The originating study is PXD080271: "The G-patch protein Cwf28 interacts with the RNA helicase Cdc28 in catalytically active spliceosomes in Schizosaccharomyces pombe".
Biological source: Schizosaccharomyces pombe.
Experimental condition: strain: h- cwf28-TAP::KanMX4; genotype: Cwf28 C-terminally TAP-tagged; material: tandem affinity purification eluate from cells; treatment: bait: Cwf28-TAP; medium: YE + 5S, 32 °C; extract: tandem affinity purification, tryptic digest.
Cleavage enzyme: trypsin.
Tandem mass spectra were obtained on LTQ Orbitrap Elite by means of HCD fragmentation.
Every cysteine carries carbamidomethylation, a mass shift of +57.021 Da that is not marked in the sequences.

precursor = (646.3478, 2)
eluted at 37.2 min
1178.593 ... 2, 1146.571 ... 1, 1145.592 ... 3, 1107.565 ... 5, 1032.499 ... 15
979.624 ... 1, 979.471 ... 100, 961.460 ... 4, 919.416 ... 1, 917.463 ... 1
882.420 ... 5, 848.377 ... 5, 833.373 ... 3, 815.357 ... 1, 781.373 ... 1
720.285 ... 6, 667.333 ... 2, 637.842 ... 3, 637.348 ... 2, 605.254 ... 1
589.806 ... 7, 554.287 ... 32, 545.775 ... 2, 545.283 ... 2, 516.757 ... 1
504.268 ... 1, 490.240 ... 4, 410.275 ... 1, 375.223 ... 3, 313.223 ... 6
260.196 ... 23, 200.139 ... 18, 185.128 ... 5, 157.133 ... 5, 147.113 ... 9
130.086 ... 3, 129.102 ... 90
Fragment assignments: y8 979.471, y1-H2O 129.102, y9²⁺ 554.287, y2 260.196, int. AK 200.139, b9 1032.499, y1 147.113, y10²⁺ 589.806, int. PTNYED 720.285, b3 313.223, a2 157.133, y7 882.420, y9 1107.565, b2 185.128, y8-H2O 961.460, y8²⁺ 490.240, b10 1145.592, y3 375.223, y1-NH3 130.086, y9-NH3²⁺ 545.775, prec-H2O²⁺ 637.348, y10 1178.593, y5 667.333, y9-H2O²⁺ 545.283, y6 781.373, b4 410.275, int. PTNYE 605.254, b9²⁺ 516.757, y4 504.268
Peptide: LAKPTNYEDIK
Confidence: 99%
Not ruled out: none found
Error: -0.7 ppm
Bond coverage: 10 of 10
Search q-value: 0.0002